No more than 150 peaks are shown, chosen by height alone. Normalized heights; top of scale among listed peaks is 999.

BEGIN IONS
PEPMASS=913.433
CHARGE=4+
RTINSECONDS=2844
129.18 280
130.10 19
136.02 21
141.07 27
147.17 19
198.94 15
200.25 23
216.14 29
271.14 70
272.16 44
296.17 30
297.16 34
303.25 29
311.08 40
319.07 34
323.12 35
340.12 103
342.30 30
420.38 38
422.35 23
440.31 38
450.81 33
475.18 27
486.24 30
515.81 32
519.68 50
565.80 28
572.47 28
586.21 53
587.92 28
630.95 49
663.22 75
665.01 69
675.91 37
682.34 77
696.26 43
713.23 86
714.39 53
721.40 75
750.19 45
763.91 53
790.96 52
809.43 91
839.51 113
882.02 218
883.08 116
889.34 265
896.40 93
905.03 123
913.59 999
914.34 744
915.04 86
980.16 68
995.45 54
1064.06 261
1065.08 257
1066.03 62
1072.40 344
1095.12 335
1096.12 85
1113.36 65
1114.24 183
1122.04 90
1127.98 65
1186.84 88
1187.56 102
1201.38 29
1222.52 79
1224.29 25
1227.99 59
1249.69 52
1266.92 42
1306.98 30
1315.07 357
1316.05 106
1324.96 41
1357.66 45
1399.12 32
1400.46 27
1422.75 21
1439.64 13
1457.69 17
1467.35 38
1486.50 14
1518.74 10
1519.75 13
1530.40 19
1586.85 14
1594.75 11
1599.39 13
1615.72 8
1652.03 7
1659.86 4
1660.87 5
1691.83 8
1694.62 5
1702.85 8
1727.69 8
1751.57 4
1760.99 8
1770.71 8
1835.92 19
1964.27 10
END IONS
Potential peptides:
1. AAKS[+79.9663]PGESSKPSAFVGGGYRLGAAPEEESAYVTGSR (fairly confident)
Molecular formula: C154H241N44O57P
Calculated monoisotopic mass: 3649.7050 Da
Intensity explained: 27%
Bond coverage: 11 of 35
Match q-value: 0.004
Source protein: NSFL1 cofactor p47 (nsfl1c.L, Q7ZYT4)
Protein positions: 137-172
Precursor neutral mass: 3649.703 Da
Interpreted peaks: [(319.07, "y3"), (420.38, "y4"), (682.34, "y6"), (1064.06, "y21²⁺"), (1113.36, "y22²⁺"), (1187.56, "y23²⁺"), (1222.52, "y24²⁺"), (1315.07, "y26²⁺"), (1530.40, "y30²⁺"), (271.14, "b3"), (721.40, "b7"), (713.23, "b14²⁺"), (1095.12, "y33-H3PO4³⁺"), (340.12, "b4-H3PO4"), (839.51, "b18-H2O²⁺"), (1760.99, "b19-H3PO4"), (587.92, "b19-H3PO4³⁺"), (1357.66, "b28-H3PO4²⁺"), (995.45, "a10"), (889.34, "parent-H3PO4⁴⁺")]

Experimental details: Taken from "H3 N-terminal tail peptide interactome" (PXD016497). The biological source of the sample is Xenopus laevis. Sample conditions: material: egg extract; extract: biotinylated H3.3 N-terminal tail peptide pull-down, streptavidin beads. Enzyme: trypsin. Acquired on Orbitrap Fusion with HCD. Fragment tolerance: 0.5 m/z.